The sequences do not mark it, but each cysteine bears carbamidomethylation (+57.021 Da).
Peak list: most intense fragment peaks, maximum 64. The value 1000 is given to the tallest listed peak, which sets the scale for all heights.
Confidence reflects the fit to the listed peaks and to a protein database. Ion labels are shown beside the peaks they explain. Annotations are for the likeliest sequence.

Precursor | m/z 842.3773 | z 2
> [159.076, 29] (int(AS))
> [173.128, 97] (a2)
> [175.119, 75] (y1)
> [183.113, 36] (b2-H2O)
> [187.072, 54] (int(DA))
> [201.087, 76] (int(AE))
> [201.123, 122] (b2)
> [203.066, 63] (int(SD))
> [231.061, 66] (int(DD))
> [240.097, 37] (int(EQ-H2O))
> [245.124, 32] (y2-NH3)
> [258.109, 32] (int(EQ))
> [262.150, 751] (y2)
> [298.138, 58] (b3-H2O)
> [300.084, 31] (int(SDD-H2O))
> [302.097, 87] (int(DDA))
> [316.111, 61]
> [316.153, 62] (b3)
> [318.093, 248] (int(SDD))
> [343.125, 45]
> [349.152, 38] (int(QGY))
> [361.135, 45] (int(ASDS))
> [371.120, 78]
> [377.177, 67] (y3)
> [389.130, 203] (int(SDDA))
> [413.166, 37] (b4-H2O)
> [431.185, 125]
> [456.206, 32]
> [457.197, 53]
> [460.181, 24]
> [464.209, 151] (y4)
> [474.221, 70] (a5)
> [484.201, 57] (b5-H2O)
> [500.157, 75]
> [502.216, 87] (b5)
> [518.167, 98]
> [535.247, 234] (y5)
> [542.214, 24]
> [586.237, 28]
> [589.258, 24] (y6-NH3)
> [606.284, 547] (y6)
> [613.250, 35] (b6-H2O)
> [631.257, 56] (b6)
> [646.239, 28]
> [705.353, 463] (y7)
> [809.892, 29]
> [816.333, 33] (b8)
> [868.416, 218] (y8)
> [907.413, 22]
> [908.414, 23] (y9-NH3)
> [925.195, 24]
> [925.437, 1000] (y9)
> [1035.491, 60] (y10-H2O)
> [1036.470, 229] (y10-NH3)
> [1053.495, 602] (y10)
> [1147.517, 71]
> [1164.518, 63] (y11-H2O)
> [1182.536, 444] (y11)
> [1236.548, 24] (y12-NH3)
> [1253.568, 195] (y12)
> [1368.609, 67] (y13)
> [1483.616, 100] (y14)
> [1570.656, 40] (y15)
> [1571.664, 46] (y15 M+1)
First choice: LSDDAEQGYVAASDSR
How sure: 99%
Molecular formula: C68H106N20O30
Cleavages seen: 15 of 15
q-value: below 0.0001
Species: Cupriavidus metallidurans
Neutral mass: 1682.740 Da
Residues whose order the peaks leave open: none

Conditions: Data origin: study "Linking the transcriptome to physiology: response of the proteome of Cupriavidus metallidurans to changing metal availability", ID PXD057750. The origin of the sample is Cupriavidus metallidurans CH34. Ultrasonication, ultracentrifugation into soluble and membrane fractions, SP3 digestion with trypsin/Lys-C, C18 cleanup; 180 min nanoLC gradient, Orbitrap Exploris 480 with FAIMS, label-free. Sample conditions: medium: Tris-buffered mineral salt medium with sodium gluconate. Proteins were digested with trypsin. The fragmentation method was HCD, and the measurements were made on Orbitrap Exploris 480.